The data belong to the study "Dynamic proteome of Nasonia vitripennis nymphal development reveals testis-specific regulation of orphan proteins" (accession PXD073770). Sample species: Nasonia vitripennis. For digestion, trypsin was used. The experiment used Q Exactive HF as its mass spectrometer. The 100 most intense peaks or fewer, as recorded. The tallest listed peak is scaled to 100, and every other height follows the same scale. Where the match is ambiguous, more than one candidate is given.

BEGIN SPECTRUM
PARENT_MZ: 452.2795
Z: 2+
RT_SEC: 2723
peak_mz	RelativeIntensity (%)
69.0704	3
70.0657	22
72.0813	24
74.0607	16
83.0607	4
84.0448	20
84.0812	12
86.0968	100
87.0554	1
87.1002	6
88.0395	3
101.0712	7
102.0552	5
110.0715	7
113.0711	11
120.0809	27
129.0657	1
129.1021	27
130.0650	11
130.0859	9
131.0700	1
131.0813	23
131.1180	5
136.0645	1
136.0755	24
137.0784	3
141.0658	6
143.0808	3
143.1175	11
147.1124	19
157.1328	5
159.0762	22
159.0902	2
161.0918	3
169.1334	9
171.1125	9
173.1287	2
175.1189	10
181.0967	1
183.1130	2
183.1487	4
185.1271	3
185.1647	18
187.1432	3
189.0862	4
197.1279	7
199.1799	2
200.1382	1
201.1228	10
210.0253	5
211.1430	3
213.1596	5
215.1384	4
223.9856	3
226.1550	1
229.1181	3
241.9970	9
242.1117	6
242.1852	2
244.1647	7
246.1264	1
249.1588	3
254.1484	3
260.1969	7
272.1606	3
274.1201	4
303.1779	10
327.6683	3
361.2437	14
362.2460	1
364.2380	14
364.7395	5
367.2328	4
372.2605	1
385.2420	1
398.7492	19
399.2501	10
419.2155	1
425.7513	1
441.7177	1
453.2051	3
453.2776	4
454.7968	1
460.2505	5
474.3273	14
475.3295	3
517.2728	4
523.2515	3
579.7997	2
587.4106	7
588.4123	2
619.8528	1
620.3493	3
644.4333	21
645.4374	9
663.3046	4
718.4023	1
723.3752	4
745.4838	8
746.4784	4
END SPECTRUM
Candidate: ASTGLITLK (prob. 99%)
Modifications: none
Explained intensity: 46%
Bonds covered: 7 of 8
From protein: NSFL1 cofactor p47 (100116785, A0A7M7G2F7)
Precursor neutral mass: 902.544 Da
Identified fragments: 147.1124 y1; 260.1969 y2; 361.2437 y3; 474.3273 y4; 587.4106 y5; 644.4333 y6; 745.4838 y7; 159.0762 b2; 129.1021 y1-H2O; 130.0859 y1-NH3; 242.1852 y2-H2O; 364.2380 y7-H2O++; 141.0658 b2-H2O; 242.1117 b3-H2O; 131.0813 a2; 254.1484 internal TGL-H2O; 272.1606 internal TGL; 385.2420 internal TGLI; 74.0607 T immonium; 84.0812 K-NH3 immonium; 86.0968 L/I immonium; 87.1002 L/I immonium M+1; 362.2460 y3 M+1; 364.7395 y7-H2O++ M+1; 475.3295 y4 M+1; 588.4123 y5 M+1; 645.4374 y6 M+1